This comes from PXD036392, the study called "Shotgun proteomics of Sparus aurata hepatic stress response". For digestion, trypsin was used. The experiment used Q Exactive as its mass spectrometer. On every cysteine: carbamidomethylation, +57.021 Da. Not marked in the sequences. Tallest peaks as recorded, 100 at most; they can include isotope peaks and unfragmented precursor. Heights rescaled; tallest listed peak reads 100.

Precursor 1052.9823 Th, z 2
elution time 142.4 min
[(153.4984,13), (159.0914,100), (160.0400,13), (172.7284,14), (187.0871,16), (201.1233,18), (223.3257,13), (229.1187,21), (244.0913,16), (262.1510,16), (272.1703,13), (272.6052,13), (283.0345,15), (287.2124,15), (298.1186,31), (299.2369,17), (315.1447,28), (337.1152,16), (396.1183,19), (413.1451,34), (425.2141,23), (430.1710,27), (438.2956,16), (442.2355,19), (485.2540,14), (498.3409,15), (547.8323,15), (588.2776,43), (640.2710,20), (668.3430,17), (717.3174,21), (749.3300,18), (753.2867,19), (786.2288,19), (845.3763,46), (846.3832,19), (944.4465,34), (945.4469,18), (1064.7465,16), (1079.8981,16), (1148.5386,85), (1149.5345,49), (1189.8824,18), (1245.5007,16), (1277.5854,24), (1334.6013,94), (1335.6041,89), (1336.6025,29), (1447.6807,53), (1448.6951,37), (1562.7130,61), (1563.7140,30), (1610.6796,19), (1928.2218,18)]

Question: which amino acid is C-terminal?
It is arginine (R).

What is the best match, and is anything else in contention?
  EVWQDLGEGFVQEYYSR | 99%

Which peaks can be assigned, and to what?
159.0914 immonium W, 201.1233 a2+, 229.1187 b2+, 244.0913 int(QD), 262.1510 y2+, 315.1447 int(WQ), 425.2141 y3+, 430.1710 int(WQD), 588.2776 y4+, 640.2710 b5-H2O+, 717.3174 y5+, 845.3763 y6+, 846.3832 y6+ isotope, 944.4465 y7+, 945.4469 y7+ isotope, 1148.5386 y9+, 1149.5345 y9+ isotope, 1277.5854 y10+, 1334.6013 y11+, 1335.6041 y11+ isotope, 1336.6025 y11+ 2nd isotope, 1447.6807 y12+, 1448.6951 y12+ isotope, 1562.7130 y13+, 1563.7140 y13+ isotope